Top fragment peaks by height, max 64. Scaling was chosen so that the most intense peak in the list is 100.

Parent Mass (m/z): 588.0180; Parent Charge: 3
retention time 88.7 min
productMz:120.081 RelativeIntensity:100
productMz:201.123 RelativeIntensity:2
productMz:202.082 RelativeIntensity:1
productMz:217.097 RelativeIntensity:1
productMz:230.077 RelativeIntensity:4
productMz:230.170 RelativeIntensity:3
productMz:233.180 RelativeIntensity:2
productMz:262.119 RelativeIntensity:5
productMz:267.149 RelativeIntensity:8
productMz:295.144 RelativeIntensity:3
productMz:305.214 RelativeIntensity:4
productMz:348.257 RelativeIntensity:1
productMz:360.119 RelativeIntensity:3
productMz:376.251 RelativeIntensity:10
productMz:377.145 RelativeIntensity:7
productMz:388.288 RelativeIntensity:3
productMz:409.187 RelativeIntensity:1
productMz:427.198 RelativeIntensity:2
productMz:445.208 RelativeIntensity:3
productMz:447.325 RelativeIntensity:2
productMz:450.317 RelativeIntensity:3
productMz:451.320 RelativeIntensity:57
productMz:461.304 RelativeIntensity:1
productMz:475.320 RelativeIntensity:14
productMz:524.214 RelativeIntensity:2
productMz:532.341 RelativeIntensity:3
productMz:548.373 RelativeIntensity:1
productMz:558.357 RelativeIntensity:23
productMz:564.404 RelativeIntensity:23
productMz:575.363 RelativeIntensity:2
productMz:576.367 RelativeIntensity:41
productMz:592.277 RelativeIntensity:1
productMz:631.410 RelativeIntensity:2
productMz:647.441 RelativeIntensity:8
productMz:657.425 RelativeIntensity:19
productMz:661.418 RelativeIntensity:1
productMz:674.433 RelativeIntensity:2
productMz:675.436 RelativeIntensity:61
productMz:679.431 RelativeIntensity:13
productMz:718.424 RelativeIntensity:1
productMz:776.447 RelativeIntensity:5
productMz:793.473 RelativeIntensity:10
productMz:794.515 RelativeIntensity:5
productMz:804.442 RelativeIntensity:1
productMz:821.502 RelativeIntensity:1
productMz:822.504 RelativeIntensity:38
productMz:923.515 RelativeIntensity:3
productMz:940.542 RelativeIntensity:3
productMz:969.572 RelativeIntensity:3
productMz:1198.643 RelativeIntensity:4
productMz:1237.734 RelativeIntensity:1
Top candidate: (+304.21)-AVTVFFNDIK(+304.21) (99%)
Modifications: a TMTpro tag on the N-terminus and a TMTpro tag on K10 | Formula: C71[13C]14H134N14[15N]4O21 | Theoretical neutral mass: 1761.0322 Da | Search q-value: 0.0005 | From protein: Monocarboxylate transporter 2 (Slc16a7, Q63344) | Species: Rattus norvegicus | Observed mass: 1761.032 Da | Residues whose order the peaks leave open: none
Identified fragments: Imm-F 120.08, int VT 201.12, int ND-CO 202.08, int ND 230.08, int FN 262.12, int FF-CO 267.15, int FF 295.14, intact tag 305.21, a1 348.26, b1 376.25, int FND 377.15, int FFN 409.19, a2 447.33, y1 451.32, b2 475.32, int FFND 524.21, a3 548.37, b3-H2O 558.36, y2 564.40, b3 576.37, a4 647.44, b4-H2O 657.43, y3-H2O 661.42, b4 675.44, y3 679.43, y4-NH3 776.45, y4 793.47, b5 822.50, y5-NH3 923.52, y5 940.54, b6 969.57, b8 1198.64

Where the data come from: The sample is from Rattus norvegicus. Proteins were cut into peptides with trypsin. What were the spectra measured on? Q Exactive HF.